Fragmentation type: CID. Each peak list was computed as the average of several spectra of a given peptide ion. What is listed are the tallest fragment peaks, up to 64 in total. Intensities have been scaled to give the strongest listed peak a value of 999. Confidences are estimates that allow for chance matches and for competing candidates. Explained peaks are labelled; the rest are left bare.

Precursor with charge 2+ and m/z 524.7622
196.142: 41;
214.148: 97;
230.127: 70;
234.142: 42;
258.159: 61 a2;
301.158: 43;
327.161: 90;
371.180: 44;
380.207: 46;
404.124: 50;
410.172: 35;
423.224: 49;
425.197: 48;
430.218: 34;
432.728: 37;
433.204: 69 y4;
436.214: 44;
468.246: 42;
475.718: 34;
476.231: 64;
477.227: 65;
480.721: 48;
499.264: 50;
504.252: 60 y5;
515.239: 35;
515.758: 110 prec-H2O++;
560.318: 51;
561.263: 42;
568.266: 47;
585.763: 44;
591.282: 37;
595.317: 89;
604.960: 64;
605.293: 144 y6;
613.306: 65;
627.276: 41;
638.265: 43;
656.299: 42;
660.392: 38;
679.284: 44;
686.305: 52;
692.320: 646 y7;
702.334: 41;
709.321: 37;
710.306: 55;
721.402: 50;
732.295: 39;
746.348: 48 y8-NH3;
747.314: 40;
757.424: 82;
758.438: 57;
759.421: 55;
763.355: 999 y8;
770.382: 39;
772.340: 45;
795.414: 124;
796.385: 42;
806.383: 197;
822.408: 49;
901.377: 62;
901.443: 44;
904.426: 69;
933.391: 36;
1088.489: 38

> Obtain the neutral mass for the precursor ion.
The expression (m/z − 1.00728) × 2 evaluates to 1047.510 Da.

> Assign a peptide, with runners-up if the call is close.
{"VWASTASGNR": 0.99}

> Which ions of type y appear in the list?
y4, y5, y6, y7 and y8.

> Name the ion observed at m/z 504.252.
The ion y5 accounts for m/z 504.252: the last 5 residues (ASGNR), charge 1+.

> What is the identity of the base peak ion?
The ion observed at m/z 763.355 is y8. It represents the last 8 residues (ASTASGNR), charge 1+.